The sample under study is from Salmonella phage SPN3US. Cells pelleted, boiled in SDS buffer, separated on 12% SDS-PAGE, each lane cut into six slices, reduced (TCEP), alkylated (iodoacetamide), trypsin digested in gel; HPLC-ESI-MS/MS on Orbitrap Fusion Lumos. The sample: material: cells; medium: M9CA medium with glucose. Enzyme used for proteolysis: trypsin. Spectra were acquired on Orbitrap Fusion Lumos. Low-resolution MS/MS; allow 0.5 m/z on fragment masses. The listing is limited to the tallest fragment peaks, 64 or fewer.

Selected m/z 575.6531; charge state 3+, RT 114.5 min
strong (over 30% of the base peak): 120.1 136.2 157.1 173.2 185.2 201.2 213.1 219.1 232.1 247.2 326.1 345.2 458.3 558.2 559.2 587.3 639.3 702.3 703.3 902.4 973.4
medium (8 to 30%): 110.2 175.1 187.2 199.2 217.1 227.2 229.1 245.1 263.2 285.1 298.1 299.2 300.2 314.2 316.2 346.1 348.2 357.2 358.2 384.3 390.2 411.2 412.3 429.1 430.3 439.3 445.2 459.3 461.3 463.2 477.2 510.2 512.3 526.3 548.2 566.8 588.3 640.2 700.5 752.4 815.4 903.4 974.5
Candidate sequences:
#1 IAEPDILASLDELIGR (firm, 99%)
PTMs: none
Theoretical neutral mass: 1723.9356 Da
Mass error: +1.1 ppm
Bonds covered: 14 of 15
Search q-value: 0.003
Residues the ladder does not order: I1-A2
Explained peaks:
157.1 → a2 or y1-H2O
173.2 → y3++
175.1 → y1
185.2 → b2
232.1 → y2
314.2 → b3
345.2 → y3
411.2 → b4
412.3 → b8++
458.3 → y4
512.3 → b10++
526.3 → b5
587.3 → y5
588.3 → y5 13C
639.3 → b6
640.2 → b6 13C
702.3 → y6
703.3 → y6 13C
752.4 → b7
815.4 → y7
902.4 → y8
903.4 → y8 13C
973.4 → y9
974.5 → y9 13C